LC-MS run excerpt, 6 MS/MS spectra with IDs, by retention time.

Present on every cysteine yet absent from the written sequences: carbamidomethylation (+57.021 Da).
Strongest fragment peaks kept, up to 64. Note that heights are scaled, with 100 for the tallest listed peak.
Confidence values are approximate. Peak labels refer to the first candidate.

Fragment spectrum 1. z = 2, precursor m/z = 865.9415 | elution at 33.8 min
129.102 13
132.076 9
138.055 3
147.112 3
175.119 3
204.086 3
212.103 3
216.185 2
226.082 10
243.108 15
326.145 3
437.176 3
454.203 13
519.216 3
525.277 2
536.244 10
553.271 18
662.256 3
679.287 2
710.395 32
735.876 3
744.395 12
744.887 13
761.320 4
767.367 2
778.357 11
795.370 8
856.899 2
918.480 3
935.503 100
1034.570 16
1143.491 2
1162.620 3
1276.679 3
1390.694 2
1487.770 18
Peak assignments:
175.119,y1
710.395,y7
935.503,y9
1034.570,y10
1162.620,y11
1276.679,y12
1390.694,y13
1487.770,y14
744.395,y14 2+
243.108,b2
454.203,b4
795.370,b7
918.480,y9-NH3
735.876,y14-NH3 2+
226.082,b2-NH3
437.176,b4-NH3
679.287,b6-NH3
778.357,b7-NH3
212.103,internal PN
326.145,internal PNN
553.271,internal PNNQV
Top hit: NQPNNQVPQPGPGLNR via the M+1 peak
P(correct): 99%
Other possibilities: -
Modified residues: none

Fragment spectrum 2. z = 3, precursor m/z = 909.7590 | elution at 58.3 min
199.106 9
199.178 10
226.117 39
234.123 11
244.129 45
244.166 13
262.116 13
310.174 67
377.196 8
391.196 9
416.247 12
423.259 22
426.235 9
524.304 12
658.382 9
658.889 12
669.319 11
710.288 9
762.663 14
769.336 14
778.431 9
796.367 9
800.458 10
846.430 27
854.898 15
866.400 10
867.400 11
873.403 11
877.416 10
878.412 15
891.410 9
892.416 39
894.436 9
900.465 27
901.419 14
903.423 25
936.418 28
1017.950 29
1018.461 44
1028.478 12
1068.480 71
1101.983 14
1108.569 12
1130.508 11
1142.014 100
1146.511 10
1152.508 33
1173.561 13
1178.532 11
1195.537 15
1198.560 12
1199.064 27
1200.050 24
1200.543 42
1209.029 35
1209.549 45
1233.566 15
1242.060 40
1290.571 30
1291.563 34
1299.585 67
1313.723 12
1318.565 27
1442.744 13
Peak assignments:
310.174,y2
423.259,y3
524.304,y4
669.319,y10 2+
854.898,y13 2+
936.418,y14 2+
1017.950,y15 2+
1068.480,y16 2+
1142.014,y17 2+
1198.560,y18 2+
1242.060,y19 2+
1299.585,y20 2+
244.129,b2
1101.983,b17 2+
1152.508,b18 2+
1209.029,b19 2+
1290.571,b20 2+
1233.566,y19-NH3 2+
226.117,b2-H2O
426.235,b4-H2O
1200.050,b19-H2O 2+
1200.543,b19-NH3 2+
903.423,prec-H2O 3+
1199.064,y18 2+ iso1
Top hit: KDSIFTYYNQEHREEMMTLYK via the M+1 peak
P(correct): 99%
Other possibilities: -
Modified residues: none; Taxon: Nasonia vitripennis

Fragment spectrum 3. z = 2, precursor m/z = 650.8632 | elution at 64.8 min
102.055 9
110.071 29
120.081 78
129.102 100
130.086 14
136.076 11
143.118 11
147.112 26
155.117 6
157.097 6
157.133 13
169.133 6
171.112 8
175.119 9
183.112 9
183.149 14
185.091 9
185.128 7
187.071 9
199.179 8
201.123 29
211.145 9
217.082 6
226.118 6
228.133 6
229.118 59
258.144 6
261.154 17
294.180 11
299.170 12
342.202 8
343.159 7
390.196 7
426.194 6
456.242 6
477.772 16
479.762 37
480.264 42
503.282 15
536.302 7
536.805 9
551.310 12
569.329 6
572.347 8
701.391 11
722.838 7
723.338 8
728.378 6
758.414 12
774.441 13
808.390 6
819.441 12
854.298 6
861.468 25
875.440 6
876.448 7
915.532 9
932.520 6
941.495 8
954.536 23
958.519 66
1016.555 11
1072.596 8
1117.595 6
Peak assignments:
147.112,y1
261.154,y2
390.196,y3
503.282,y4
774.441,y7
861.468,y8
958.519,y9
479.762,y9 2+
536.302,y10 2+
229.118,b2
342.202,b3
129.102,y1-H2O
130.086,y1-NH3
941.495,y9-NH3
201.123,a2
343.159,internal PSGT
456.242,internal PSGTI
569.329,internal PSGTIL
102.055,immonium E
480.264,y9 2+ iso1
536.805,y10 2+ iso1
Top hit: IDLPSGTILENK via the M+1 peak
P(correct): 99%
Other possibilities: -
Modified residues: none; Taxon: Nasonia vitripennis

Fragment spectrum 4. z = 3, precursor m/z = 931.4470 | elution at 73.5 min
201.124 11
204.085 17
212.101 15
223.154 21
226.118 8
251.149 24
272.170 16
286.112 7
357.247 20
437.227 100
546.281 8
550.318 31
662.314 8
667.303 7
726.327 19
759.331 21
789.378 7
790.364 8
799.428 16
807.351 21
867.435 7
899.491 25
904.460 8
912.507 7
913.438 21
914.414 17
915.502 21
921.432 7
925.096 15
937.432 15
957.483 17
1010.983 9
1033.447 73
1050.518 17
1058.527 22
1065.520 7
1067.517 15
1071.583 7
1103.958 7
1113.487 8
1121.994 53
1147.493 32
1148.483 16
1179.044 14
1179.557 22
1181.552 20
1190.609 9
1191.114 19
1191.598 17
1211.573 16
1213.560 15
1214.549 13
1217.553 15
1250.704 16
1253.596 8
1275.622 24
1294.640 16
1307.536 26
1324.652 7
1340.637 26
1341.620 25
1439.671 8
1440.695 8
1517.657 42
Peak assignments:
546.281,y4
807.351,y6
1033.447,y8
1147.493,y9
1307.536,y10
1517.657,y12
759.331,y12 2+
1121.994,y19 2+
437.227,b3
550.318,b4
904.460,b8
1275.622,b11
1113.487,y19-NH3 2+
Top hit: LWHIPEAGLEEPLCNPECTFSHR
P(correct): 90%
Other possibilities: -
Modified residues: only the fixed ones; Precursor mass error: +12.4 ppm

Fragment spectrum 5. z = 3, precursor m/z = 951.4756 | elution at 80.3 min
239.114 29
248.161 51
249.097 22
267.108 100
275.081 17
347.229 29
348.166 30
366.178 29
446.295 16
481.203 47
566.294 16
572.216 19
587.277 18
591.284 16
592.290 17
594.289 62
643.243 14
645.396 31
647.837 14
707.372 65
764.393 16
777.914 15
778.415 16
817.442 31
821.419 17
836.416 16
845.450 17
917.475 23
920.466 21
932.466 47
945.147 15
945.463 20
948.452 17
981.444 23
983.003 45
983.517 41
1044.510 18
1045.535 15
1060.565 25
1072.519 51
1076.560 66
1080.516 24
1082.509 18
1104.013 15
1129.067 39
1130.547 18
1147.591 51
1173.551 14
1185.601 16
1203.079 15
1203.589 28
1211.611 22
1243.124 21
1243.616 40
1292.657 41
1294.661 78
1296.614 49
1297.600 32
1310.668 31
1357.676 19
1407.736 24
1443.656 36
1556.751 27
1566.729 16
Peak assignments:
248.161,y2
347.229,y3
446.295,y4
645.396,y6
817.442,y8
932.466,y9
1060.565,y10
1147.591,y11
1294.661,y12
647.837,y12 2+
1407.736,y13
777.914,y14 2+
1072.519,y20 2+
1129.067,y21 2+
1185.601,y22 2+
1243.124,y23 2+
1292.657,y24 2+
267.108,b2
366.178,b3
481.203,b4
594.289,b5
707.372,b6
764.393,b7
821.419,b8
981.444,b9
1080.516,b10
591.284,b11 2+
1443.656,b13
1556.751,b14
249.097,b2-H2O
348.166,b3-H2O
239.114,a2
566.294,a5
275.081,internal GGC
778.415,y14 2+ iso1
1243.616,y23 2+ iso1
Top hit: HEVDILGGCVTDFIFSKDGDAQVVTK via the M+2 peak
P(correct): 99%
Other possibilities: -
Modified residues: only the fixed ones; Taxon: Nasonia vitripennis

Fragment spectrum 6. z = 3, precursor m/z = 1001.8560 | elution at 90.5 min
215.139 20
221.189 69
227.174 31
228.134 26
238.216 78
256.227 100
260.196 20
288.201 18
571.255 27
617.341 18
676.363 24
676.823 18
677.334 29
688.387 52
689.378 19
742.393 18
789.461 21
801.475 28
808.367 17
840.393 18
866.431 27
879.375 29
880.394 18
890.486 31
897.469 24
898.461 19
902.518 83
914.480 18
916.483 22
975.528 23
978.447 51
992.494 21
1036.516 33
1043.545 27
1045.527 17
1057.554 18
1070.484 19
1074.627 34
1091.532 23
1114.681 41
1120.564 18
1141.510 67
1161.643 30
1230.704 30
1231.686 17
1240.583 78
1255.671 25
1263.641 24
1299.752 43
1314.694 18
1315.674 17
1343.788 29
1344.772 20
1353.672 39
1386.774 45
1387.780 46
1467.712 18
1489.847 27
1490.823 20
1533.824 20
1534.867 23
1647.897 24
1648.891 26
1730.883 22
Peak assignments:
260.196,y2
617.341,y5
688.387,y6
801.475,y7
902.518,y8
1114.681,y10
1299.752,y12
1386.774,y13
1533.824,y14
1647.897,y15
840.393,b7
1070.484,b9
1141.510,b10
571.255,b10 2+
1240.583,b11
1353.672,b12
677.334,b12 2+
1467.712,b13
1091.532,b20-H2O 2+
1387.780,y13 iso1
1648.891,y15 iso1
Top hit: YVPHDDITEAVINFSGQIVTIADEIIK via the M+3 peak
P(correct): 95%
Other possibilities: -
Modified residues: none; Taxon: Nasonia vitripennis

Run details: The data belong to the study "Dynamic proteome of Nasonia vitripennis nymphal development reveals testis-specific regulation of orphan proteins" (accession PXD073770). Species of origin: Nasonia vitripennis. Cleaved with trypsin. Instrument used: Q Exactive HF.